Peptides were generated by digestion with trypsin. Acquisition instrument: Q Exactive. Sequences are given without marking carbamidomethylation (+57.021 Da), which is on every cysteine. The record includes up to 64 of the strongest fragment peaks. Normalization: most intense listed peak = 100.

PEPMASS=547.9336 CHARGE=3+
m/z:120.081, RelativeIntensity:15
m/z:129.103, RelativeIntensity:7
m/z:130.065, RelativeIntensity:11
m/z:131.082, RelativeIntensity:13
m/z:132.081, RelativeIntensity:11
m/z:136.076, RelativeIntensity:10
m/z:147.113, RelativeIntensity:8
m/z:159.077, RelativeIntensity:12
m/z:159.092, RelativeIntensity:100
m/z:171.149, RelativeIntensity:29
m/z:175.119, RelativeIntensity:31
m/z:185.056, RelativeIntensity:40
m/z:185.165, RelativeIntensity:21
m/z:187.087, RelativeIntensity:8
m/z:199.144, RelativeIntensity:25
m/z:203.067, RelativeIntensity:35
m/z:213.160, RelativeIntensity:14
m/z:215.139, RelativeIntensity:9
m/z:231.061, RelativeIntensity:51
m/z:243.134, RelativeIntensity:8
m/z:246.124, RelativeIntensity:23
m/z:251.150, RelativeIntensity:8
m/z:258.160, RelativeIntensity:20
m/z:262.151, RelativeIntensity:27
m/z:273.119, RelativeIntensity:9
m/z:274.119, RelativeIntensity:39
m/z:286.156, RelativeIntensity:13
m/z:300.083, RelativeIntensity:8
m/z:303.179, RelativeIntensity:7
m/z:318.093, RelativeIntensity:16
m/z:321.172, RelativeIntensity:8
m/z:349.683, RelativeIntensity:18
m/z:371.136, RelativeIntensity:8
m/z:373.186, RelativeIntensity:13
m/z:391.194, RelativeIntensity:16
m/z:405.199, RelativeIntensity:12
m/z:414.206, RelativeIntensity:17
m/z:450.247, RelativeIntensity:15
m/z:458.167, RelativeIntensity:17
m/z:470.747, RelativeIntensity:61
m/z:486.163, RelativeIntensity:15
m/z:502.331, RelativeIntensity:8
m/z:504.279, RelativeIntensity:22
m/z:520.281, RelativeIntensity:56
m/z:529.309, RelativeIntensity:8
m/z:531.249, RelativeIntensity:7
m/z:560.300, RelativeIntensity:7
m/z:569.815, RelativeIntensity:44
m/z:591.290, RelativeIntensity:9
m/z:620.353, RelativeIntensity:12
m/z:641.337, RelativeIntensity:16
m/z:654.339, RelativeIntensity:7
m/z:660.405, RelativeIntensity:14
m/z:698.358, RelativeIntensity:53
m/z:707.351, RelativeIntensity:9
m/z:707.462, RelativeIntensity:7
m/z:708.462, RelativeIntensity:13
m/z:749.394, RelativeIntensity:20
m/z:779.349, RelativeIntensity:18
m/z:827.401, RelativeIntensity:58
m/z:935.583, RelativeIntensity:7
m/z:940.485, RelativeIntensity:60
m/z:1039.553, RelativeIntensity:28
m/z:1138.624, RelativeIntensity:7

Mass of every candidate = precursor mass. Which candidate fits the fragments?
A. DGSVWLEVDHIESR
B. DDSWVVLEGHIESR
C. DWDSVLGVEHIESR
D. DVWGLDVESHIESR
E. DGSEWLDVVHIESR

B, i.e. DDSWVVLEGHIESR. Per candidate, the matched b and y ions number 6 for A, 18 for B, 10 for C, 6 for D and 6 for E.

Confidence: secure, 99%
Marked peaks:
159.092 W immonium
171.149 int VV-CO
175.119 y1
185.165 int VL-CO
199.144 int VV
203.067 a2
213.160 int VL
215.139 int LE-CO
231.061 b2
243.134 int LE
246.124 int SW-CO
258.160 int WV-CO
262.151 y2
274.119 int SW
286.156 int WV
300.083 b3-H2O
318.093 b3
321.172 y5 2+
349.683 y6 2+
373.186 y3-H2O
391.194 y3
405.199 y7-H2O 2+
414.206 y7 2+
470.747 y8 2+
486.163 b4-H2O
504.279 y4
520.281 y9 2+
569.815 y10 2+
641.337 y5
654.339 y11-NH3 2+
698.358 y6
827.401 y7
940.485 y8
1039.553 y9
1138.624 y10
Looks chimeric with: HLPQDMGIEVAFAGR [z=3] - b2 251.150, y3 303.179, y4 450.247, b5 591.290, y6 620.353, y7 749.394, b7 779.349